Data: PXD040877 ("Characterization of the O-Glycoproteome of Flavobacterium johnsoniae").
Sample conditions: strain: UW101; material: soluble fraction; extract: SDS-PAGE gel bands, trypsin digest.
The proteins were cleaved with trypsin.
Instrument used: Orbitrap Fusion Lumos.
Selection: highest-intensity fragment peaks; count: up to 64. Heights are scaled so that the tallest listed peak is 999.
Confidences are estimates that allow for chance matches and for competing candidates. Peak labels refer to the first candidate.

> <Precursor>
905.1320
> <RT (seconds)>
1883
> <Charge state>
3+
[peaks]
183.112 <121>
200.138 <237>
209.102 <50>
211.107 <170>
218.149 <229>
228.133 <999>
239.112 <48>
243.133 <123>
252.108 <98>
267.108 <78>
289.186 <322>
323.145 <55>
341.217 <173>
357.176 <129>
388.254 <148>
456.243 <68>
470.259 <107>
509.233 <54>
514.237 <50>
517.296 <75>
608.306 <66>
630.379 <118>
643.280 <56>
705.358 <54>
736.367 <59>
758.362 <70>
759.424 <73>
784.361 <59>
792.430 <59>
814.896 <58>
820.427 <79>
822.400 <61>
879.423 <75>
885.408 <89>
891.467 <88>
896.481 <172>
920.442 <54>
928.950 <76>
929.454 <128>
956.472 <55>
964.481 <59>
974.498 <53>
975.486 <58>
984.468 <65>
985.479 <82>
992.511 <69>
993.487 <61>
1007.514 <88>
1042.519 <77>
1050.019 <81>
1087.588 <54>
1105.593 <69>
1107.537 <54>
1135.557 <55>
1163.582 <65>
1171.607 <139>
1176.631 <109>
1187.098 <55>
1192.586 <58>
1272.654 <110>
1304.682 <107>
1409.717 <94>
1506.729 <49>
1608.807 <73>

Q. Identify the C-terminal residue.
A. It is lysine (K).

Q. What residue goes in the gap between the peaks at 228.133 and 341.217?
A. That is a gap of 113.084, so it matches leucine or isoleucine (L/I) (residue mass 113.084).

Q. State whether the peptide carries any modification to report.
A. None.

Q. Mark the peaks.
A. 218.149 is y2 | 289.186 is y3 | 388.254 is y4 | 517.296 is y5 | 630.379 is y6 | 759.424 is y7 | 896.481 is y8 | 1171.607 is y10 | 1272.654 is y11 | 1409.717 is y12 | 705.358 is y12++ | 1608.807 is y14 | 1187.098 is y21++ | 228.133 is b2 | 341.217 is b3 | 470.259 is b4 | 820.427 is b7 | 891.467 is b8 | 992.511 is b9 | 1105.593 is b10 | 1176.631 is b11 | 1304.682 is b12 | 1042.519 is b18++ | 1163.582 is b20++ | 1007.514 is y9-NH3 | 211.107 is b2-NH3 | 974.498 is b9-H2O | 975.486 is b9-NH3 | 1087.588 is b10-H2O | 200.138 is a2 | 792.430 is a7 | 209.102 is internal HA | 239.112 is internal HT | 243.133 is internal IE | 252.108 is internal NH | 267.108 is internal HE | 323.145 is internal NHA | 357.176 is internal NIE | 456.243 is internal NIEV | 509.233 is internal HELE | 514.237 is internal QHTF

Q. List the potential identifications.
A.
1. INIEVNHATLAQHTFQHELEVAAK - confident

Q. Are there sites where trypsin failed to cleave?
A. Zero.

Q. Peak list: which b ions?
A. b2, b3, b4, b7, b8, b9, b10, b11, b12, b18 and b20.

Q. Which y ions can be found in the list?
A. y2, y3, y4, y5, y6, y7, y8, y10, y11, y12, y14 and y21.